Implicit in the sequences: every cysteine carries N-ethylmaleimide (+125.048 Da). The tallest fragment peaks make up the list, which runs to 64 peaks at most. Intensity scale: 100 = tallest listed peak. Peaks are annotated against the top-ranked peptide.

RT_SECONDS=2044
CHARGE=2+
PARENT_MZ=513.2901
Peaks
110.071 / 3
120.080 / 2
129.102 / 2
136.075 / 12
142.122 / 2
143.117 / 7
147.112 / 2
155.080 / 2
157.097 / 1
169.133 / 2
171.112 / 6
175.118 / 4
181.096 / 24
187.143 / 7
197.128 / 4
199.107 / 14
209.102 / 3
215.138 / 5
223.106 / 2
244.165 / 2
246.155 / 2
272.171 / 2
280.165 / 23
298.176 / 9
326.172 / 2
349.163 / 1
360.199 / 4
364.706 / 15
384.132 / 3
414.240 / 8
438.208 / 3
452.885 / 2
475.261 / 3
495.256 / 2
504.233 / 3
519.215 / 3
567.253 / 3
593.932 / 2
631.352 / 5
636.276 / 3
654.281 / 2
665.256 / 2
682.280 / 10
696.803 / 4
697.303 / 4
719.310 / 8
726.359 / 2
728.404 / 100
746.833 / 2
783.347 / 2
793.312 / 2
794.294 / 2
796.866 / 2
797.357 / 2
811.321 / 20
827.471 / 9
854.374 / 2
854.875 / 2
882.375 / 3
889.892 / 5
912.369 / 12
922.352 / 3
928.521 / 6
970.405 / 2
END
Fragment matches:
mz,ion
175.118,y1+ +R
246.155,y2+ +A
475.261,y5+ +ATG
631.352,y7+ +GV
728.404,y8+ +P
364.706,y8++
827.471,y9+ +V
414.240,y9++
928.521,y10+ +T
199.107,b2+ +PT
298.176,b3+ +V
181.096,b2-H2O+
280.165,b3-H2O+
171.112,a2+
129.102,int. GV-CO
155.080,int. PG
157.097,int. GV
169.133,int. VP-CO
197.128,int. VP
Sequence: PTVPGVATGAR, probability 99%
Modified residues: none | Intensity explained: 58% | Backbone bonds with an ion: 7 of 10 | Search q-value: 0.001 | Precursor neutral mass: 1024.566 Da

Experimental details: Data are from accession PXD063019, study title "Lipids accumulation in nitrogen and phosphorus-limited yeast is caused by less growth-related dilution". Species in the dataset: Yarrowia lipolytica and Rhodotorula toruloides. The sample: strain: IFO0880; material: cells; method: label-free data-dependent acquisition, Orbitrap Fusion Lumos. Proteolysis was carried out with trypsin. The spectra were recorded with HCD fragmentation.